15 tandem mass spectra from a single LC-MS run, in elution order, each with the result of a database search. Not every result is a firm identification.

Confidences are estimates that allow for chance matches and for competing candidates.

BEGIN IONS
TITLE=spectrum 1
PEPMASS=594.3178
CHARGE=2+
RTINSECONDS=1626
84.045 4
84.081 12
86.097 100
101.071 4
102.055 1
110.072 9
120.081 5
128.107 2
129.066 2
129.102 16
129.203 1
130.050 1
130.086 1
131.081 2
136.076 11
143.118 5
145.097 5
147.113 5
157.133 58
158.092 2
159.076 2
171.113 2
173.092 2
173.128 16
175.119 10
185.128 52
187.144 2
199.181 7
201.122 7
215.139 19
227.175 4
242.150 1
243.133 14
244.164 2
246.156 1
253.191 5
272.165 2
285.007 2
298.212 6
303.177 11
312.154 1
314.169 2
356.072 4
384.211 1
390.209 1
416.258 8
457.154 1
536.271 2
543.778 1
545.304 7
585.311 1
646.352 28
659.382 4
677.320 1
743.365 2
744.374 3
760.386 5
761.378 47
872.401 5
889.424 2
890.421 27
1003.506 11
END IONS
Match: no confident match
Observed mass: 1186.621 Da
Part of the spectrum fits: ALLENTELGAR, charge 2, m/z 593.83; its peaks: y1 175.119, b2 185.128, y2 246.156, b3 298.212, y3 303.177, y4 416.258, y5 545.304, y6 646.352

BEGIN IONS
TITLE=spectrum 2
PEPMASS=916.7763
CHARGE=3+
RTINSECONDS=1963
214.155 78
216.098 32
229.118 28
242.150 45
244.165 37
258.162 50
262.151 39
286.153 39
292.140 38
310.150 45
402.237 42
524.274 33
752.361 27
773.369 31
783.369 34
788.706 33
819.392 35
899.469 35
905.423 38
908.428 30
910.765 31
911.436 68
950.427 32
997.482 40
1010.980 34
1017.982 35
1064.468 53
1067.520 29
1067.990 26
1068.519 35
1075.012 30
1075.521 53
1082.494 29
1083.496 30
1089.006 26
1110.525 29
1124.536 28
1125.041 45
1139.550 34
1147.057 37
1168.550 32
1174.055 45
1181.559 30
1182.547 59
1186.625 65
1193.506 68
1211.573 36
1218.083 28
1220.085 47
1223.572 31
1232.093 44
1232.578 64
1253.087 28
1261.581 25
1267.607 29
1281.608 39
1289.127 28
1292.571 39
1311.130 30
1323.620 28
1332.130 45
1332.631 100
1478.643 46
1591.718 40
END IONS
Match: no confident match
Observed mass: 2747.307 Da
Part of the spectrum fits: QIIDAVENMSAQEQEK, charge 2, m/z 916.94; its peaks: b2 242.150, y8 950.427, y9 1064.468, y10 1193.506, y11 1292.571, y13 1478.643, y14 1591.718

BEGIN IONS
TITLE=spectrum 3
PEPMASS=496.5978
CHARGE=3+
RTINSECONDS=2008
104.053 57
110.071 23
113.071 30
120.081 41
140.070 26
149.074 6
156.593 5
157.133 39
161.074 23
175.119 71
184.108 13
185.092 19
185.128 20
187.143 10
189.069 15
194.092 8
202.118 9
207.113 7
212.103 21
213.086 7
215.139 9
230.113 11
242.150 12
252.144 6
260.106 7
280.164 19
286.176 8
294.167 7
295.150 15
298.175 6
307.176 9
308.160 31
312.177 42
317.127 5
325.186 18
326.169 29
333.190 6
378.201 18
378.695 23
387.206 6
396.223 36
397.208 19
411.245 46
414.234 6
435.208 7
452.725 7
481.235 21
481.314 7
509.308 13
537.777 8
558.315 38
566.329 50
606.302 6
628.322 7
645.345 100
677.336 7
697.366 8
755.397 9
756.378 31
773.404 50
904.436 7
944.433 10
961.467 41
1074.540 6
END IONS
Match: no confident match
Observed mass: 1486.772 Da

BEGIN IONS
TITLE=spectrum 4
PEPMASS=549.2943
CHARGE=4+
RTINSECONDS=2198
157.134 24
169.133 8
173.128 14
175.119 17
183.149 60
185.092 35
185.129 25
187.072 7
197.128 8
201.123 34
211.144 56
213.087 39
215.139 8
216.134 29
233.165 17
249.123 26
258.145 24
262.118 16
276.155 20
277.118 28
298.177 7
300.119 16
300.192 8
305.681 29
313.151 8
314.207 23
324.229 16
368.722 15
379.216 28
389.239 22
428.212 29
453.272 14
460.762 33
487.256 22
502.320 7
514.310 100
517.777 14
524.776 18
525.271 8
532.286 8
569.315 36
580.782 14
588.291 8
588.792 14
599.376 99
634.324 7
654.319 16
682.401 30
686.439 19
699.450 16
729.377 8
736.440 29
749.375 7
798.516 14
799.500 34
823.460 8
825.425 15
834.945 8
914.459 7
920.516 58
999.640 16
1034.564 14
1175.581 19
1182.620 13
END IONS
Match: unassigned
Observed mass: 2193.148 Da

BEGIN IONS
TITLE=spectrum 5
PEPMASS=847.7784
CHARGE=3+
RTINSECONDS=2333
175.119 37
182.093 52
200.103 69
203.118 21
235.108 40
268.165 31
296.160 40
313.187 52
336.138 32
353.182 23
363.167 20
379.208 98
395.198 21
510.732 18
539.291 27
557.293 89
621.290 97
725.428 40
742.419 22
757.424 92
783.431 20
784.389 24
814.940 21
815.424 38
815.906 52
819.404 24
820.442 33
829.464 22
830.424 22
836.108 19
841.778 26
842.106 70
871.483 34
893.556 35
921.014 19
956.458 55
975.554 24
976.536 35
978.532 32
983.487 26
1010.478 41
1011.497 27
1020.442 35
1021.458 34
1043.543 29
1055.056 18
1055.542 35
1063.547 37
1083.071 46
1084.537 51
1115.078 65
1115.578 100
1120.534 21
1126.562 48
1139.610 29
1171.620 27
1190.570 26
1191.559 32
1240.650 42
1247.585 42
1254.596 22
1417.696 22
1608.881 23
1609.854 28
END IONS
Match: none found
Observed mass: 2540.313 Da

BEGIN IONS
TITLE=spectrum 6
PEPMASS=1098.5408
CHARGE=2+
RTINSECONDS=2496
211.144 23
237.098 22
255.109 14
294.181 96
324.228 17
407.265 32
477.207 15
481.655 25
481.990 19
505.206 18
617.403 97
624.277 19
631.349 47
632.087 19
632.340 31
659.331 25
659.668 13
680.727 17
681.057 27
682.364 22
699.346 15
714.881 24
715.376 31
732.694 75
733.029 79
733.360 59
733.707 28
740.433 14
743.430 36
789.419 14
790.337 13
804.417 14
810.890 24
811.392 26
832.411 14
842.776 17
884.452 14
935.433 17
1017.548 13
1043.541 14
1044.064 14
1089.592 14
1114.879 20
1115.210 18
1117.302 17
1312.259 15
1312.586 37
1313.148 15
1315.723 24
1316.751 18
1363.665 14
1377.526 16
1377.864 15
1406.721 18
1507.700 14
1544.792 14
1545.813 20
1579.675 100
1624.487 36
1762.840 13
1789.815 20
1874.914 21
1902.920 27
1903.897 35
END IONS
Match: not identified
Observed mass: 2195.067 Da

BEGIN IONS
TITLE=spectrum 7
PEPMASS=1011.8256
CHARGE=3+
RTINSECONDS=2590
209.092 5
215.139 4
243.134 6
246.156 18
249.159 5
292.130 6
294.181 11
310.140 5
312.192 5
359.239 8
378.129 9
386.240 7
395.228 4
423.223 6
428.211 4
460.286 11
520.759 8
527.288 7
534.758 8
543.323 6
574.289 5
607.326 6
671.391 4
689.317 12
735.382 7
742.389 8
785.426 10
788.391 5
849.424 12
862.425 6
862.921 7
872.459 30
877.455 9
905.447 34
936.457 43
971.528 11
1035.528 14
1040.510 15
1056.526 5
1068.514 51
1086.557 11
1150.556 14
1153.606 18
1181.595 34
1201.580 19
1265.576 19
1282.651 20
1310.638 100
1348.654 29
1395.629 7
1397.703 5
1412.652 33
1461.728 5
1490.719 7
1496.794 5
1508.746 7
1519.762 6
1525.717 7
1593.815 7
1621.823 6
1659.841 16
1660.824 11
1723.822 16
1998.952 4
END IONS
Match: unknown
Observed mass: 3032.455 Da

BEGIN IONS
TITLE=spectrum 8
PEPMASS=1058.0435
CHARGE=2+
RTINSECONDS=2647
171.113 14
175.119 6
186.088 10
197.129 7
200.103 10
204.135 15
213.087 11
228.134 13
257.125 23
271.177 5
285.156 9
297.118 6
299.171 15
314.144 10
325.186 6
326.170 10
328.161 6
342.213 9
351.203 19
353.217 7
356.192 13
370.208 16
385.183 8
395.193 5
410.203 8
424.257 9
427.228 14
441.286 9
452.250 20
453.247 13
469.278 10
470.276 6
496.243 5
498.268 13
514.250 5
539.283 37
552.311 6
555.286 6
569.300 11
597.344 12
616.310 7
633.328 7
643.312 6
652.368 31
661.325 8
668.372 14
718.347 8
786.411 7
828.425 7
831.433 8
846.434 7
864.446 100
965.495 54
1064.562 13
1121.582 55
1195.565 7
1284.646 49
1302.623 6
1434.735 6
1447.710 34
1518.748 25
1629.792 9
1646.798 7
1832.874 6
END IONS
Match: unassigned
Observed mass: 2114.072 Da

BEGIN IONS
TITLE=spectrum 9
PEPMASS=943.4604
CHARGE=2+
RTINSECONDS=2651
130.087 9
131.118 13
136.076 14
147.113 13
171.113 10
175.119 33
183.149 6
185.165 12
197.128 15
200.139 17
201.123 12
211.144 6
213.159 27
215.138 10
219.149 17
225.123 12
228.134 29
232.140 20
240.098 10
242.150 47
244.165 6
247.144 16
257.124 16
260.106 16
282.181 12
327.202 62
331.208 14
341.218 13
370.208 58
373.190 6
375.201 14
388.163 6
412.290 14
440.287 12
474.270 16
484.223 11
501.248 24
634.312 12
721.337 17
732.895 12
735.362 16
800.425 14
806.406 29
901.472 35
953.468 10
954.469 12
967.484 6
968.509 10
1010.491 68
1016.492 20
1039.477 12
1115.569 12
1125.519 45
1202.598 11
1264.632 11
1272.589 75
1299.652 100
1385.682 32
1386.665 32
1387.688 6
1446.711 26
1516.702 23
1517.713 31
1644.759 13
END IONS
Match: no peptide assigned
Observed mass: 1884.906 Da

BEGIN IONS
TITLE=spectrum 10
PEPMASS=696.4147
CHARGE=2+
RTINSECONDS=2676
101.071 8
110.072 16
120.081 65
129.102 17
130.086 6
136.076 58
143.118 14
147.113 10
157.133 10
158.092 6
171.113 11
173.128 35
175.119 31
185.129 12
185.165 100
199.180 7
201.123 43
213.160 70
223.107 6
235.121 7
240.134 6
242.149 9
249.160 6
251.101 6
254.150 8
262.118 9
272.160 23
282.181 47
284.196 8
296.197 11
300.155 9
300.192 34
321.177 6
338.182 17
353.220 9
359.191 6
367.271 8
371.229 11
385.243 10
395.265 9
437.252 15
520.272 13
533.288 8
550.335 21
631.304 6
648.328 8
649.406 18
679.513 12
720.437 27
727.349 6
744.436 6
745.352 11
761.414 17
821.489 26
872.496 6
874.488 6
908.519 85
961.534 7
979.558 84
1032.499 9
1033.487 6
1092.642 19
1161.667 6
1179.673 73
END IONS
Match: IVSALAGAGIHARR - 0.75
Observed mass: 1390.815 Da
Fragment annotation:
  110.072 imm(H)
  158.092 y1-NH3
  175.119 y1
  185.165 a2
  213.160 b2
  242.149 int. LAG
  254.150 int. SAL-H2O
  272.160 int. SAL
  282.181 b3-H2O
  300.192 b3
  353.220 b4-H2O
  371.229 b4
  908.519 y9
  1092.642 y11
  1161.667 y12-H2O
  1179.673 y12

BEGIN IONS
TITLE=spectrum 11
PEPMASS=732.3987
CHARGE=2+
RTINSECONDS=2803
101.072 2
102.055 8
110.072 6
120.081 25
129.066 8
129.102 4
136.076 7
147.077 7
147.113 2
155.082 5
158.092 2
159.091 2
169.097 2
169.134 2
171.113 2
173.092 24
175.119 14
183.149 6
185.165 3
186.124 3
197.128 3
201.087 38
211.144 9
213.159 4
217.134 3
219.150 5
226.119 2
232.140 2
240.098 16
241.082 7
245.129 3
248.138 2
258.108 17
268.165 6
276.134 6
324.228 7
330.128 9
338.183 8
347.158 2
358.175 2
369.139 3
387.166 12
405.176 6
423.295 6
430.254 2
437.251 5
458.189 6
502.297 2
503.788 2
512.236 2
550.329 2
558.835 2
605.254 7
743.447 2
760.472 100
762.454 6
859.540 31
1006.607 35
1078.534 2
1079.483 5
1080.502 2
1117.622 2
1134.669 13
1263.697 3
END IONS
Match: not identified
Observed mass: 1462.783 Da

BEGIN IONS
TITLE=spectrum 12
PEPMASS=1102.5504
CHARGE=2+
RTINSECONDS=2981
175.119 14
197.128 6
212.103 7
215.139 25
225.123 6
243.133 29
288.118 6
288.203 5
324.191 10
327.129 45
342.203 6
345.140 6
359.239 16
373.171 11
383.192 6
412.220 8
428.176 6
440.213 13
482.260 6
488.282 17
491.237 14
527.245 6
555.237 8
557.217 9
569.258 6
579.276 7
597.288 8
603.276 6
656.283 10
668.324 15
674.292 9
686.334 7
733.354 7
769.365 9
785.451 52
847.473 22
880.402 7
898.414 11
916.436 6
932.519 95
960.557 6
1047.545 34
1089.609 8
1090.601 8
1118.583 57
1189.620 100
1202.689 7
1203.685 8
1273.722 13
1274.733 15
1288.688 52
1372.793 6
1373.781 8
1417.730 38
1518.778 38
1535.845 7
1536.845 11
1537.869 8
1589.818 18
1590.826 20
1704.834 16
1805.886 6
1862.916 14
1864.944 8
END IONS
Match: unassigned
Observed mass: 2203.086 Da

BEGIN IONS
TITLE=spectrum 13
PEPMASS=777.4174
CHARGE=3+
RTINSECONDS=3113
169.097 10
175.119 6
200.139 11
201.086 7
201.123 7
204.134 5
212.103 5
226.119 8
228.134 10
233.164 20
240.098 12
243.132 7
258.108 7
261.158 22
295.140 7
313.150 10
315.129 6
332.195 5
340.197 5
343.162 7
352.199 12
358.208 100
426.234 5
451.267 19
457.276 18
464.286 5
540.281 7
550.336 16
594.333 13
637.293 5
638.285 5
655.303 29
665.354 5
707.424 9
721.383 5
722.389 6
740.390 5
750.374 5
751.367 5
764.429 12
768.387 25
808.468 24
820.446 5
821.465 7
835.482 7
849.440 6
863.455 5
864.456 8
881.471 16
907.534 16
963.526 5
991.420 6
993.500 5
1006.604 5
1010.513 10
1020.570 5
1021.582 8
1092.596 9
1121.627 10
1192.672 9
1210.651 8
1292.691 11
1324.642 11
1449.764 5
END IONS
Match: unassigned
Observed mass: 2329.230 Da

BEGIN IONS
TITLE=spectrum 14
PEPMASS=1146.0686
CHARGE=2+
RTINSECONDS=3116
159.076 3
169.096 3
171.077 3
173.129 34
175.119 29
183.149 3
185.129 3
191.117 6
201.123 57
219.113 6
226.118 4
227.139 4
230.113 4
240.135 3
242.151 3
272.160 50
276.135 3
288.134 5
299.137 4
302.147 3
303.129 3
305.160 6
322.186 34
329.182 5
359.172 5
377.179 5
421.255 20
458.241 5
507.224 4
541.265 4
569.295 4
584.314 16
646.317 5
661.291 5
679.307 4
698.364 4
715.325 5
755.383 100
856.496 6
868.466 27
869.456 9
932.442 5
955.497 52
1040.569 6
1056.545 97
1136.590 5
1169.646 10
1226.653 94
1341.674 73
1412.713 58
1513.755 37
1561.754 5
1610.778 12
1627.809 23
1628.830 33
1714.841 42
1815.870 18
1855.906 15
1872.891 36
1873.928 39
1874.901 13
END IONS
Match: not identified
Observed mass: 2290.123 Da

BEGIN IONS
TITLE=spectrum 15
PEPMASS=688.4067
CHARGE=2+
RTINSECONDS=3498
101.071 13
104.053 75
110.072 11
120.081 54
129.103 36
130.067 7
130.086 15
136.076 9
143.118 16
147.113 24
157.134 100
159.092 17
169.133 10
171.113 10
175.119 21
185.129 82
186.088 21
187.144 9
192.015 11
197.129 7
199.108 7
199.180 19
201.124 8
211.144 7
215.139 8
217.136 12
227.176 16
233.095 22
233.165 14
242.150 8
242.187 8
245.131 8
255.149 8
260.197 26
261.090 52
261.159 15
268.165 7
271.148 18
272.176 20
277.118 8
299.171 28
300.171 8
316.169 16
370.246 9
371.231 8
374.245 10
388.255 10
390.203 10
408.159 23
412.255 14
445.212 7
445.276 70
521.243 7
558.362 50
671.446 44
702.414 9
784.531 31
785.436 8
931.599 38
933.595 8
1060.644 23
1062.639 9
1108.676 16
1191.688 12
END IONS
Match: no peptide assigned
Observed mass: 1374.799 Da

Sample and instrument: Organism: Salmonella enterica subsp. enterica serovar Cerro. Pull-down of proteins from Salmonella enterica serovar Cerro 87 lysate using biotinylated DNA probes with or without phosphorothioate (PT) modification. The design compares proteins bound to the PT-modified probe (B12) with those bound to the non-PT probe (B34), which has the same sequence. Streptavidin bead pull-down with biotinylated DNA probes, SDS-PAGE, in-gel trypsin digestion, Strata X desalting, nano-LC C18 (44 min gradient), Q Exactive HCD MS/MS, Mascot search. The sample: strain: Cerro 87; material: cell lysate pull-down; medium: LB; treatment: PT-modified DNA probe B12 pull-down. Protease for the digest: trypsin. Instrument for these spectra: Q Exactive.